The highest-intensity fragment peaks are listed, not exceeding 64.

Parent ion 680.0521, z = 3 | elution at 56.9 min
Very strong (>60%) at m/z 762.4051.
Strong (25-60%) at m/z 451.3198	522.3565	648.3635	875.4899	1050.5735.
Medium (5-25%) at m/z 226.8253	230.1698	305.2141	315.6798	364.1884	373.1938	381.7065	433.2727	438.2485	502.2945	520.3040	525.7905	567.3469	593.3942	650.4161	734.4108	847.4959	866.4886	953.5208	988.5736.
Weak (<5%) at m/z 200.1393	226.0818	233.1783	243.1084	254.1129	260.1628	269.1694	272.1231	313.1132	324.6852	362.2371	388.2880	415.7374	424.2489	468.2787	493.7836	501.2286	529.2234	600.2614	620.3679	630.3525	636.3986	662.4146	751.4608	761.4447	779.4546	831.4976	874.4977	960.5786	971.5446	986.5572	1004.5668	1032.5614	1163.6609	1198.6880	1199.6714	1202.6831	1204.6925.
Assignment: [+304.2071]-GASQNIIPSS[+27.9949]TGAAK[+304.2071]
P(correct): 0.50
Not ruled out: [+304.2071]-GASQNIIPSST[+27.9949]GAAK[+304.2071] 0.40
Localization is not certain.
Assignments (best match):
  451.3198 y(1)
  522.3565 y(2)
  593.3942 y(3)
  650.4161 y(4)
  751.4608 y(5)
  866.4886 y(6)
  953.5208 y(7)
  1050.5735 y(8)
  525.7905 y(8)^2
  1163.6609 y(9)
  362.2371 b(1)
  433.2727 b(2)
  520.3040 b(3)
  648.3635 b(4)
  762.4051 b(5)
  875.4899 b(6)
  988.5736 b(7)
  1032.5614 y(8)-H2O
  502.2945 b(3)-H2O
  630.3525 b(4)-H2O
  971.5446 b(7)-NH3
  620.3679 a(4)
  734.4108 a(5)
  847.4959 a(6)
  960.5786 a(7)
  243.1084 QN internal
  529.2234 PSS[+27.9949]TGA internal
  305.2141 cleaved tag

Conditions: The protease here was trypsin. Spectra were acquired on Orbitrap Fusion Lumos.